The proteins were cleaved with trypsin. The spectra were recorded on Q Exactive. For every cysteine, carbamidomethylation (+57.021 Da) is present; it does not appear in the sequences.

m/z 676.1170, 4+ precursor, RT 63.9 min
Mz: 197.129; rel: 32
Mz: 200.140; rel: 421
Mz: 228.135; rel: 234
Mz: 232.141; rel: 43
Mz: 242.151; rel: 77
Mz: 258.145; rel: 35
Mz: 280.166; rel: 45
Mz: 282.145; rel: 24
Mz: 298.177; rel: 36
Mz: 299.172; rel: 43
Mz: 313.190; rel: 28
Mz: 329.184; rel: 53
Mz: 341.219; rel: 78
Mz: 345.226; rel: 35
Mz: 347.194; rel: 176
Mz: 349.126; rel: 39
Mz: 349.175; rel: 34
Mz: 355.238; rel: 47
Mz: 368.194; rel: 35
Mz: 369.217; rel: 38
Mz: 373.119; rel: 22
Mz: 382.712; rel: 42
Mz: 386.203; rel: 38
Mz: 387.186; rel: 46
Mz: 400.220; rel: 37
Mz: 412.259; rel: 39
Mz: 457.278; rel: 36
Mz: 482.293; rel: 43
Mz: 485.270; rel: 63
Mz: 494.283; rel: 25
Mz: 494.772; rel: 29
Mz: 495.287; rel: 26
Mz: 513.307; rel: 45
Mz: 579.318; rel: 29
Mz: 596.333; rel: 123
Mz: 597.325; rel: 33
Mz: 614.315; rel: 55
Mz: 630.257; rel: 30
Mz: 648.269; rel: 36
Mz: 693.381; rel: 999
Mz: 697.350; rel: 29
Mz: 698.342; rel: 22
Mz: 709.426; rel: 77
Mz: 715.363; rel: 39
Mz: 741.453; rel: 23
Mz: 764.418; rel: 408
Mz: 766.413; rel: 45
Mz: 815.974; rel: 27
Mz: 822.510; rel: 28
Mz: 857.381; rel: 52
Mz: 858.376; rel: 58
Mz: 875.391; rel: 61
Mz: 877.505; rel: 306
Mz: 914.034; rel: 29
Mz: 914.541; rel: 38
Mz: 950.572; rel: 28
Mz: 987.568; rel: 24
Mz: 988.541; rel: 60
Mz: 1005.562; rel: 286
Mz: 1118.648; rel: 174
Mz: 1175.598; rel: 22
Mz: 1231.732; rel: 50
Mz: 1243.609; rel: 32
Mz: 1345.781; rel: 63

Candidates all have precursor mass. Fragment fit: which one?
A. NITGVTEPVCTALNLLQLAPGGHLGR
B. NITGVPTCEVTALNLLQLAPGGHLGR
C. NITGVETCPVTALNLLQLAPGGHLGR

C; NITGVETCPVTALNLLQLAPGGHLGR.

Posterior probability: 0.99
Ions assigned:
197.129 internal-PV
200.140 a2
228.135 b2
232.141 y2
242.151 internal-LQ
258.145 internal-TGV
280.166 internal-PVT-H2O
298.177 internal-PVT
299.172 internal-ALN
313.190 internal-QLA
329.184 b3
341.219 internal-LNL
345.226 y3
347.194 y7(2+)
355.238 internal-LLQ
368.194 b4-H2O
369.217 internal-PVTA
382.712 y8(2+)
386.203 b4
387.186 internal-TGVE
400.220 internal-TALN
412.259 internal-ALNL
457.278 a5
485.270 b5
494.772 y10-NH3(2+)
596.333 y6
614.315 b6
693.381 y7
697.350 b7-H2O
698.342 b7-NH3
715.363 b7
764.418 y8
815.974 y16(2+)
857.381 b8-H2O
858.376 b8-NH3
875.391 b8
877.505 y9
914.034 y18(2+)
914.541 y18(2+) iso1
988.541 y10-NH3
1005.562 y10
1118.648 y11
1231.732 y12
1243.609 b12
1345.781 y13